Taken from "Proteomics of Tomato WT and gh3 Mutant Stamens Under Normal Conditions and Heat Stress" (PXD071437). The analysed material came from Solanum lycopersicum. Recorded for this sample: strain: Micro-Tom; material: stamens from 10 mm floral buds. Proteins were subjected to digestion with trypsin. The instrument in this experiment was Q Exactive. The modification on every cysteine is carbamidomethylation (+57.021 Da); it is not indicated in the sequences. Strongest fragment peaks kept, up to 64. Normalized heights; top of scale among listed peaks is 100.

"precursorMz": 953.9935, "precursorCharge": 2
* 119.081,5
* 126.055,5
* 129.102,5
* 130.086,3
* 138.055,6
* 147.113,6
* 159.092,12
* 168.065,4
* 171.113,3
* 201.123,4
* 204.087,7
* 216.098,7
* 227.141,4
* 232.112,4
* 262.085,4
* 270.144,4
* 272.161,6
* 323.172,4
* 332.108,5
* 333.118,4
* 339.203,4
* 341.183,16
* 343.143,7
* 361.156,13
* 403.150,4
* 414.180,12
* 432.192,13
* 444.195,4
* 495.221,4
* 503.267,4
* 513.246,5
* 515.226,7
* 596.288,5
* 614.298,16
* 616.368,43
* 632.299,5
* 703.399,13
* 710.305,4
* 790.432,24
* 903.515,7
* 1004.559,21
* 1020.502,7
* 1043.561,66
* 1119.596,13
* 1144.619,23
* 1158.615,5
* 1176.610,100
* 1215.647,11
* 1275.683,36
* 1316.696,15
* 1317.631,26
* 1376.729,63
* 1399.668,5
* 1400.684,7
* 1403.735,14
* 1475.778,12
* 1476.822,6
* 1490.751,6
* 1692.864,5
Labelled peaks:
- y1, 147.11
- y6, 616.37
- y7, 703.40
- y8, 790.43
- y9, 903.52
- y10, 1004.56
- y11, 1119.60
- y12, 1176.61
- y13, 1275.68
- y14, 1376.73
- b2, 171.11
- b3, 272.16
- b4, 432.19
- y1-18, 129.10
- y1-17, 130.09
- b4-18, 414.18
- b5-18, 513.25
- b6-18, 614.30
- internal VT, 201.12
- internal TC, 262.09
- internal TCV-18, 343.14
- internal TCV, 361.16
Possible peptides:
1. VATCVTVGDTLSSPTSALK (0.99)
Mods: only the fixed ones
Monoisotopic mass: 1905.9717 Da
Bonds covered: 13 of 18
Probably co-isolated: SQTTSSTATPSANPFAAIR (2+, m/z 954.48): b2 216.10, y10 1043.56, y11 1144.62, y12 1215.65, y13 1316.70, y14 1403.74, y17 1692.86